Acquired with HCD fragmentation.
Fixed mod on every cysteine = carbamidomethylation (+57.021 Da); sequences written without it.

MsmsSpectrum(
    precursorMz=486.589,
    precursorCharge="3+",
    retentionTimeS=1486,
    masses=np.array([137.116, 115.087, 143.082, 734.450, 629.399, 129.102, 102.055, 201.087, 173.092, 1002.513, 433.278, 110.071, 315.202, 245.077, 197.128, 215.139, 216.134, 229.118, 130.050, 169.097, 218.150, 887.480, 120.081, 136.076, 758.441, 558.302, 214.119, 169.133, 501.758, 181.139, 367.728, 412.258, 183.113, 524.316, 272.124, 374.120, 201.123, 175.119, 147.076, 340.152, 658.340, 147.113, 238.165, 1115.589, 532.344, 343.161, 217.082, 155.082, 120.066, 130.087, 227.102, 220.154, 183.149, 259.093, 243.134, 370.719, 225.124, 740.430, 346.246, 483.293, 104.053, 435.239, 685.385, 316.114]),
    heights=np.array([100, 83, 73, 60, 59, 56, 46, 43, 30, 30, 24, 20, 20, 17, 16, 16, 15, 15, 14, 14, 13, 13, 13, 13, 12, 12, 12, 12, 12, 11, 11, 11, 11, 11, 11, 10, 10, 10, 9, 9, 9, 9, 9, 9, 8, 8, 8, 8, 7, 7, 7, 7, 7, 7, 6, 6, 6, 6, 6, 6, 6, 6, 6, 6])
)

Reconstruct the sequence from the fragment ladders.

With m/z 486.589 and charge 3+, the precursor has a neutral mass of 1456.745 Da.

In the y series, reading runs from the C-terminus and begins at water plus a proton (19.018):
y1 147.113: +128.095 = K
y2 218.150: +71.037 = A
y3 346.246: +128.096 = K
y4 433.278: +87.032 = S
y5 532.344: +99.066 = V
y6 629.399: +97.055 = P
y7 758.441: +129.042 = E
y8 887.480: +129.039 = E
y9 1002.513: +115.033 = D
y10 1115.589: +113.076 = L/I
MH+ exceeds the last y ion by 342.16, corresponding to possibly R + W

b series, read from the N-terminus, beginning at a proton (1.007):
b2 143.082: +142.075 = a gap consistent with A + A
b3 214.119: +71.037 = A
b4 343.161: +129.042 = E

That gives <142.075>AELDEEPVSKAK; these steps do not settle the rest. Any L could be I.

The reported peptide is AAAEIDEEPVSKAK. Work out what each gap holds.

AA weighs 142.074, for the gap of 142.075.
Its calculated mass is 1456.741 Da, and the precursor gives 1456.745.

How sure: firm, 99%
Marked peaks: 147.113 -> y_1, 218.150 -> y_2, 346.246 -> y_3, 433.278 -> y_4, 532.344 -> y_5, 629.399 -> y_6, 315.202 -> y_6++, 758.441 -> y_7, 887.480 -> y_8, 1002.513 -> y_9, 501.758 -> y_9++, 1115.589 -> y_10, 558.302 -> y_10++, 658.340 -> y_12++, 143.082 -> b_2, 214.119 -> b_3, 343.161 -> b_4, 129.102 -> y_1-H2O, 130.087 -> y_1-NH3, 201.123 -> y_2-NH3, 740.430 -> y_7-H2O, 370.719 -> y_7-H2O++, 435.239 -> y_8-H2O++, 115.087 -> a_2, 272.124 -> int(AAE), 374.120 -> int(DEE), 412.258 -> int(PVSK), 483.293 -> int(PVSKA), 102.055 -> immonium E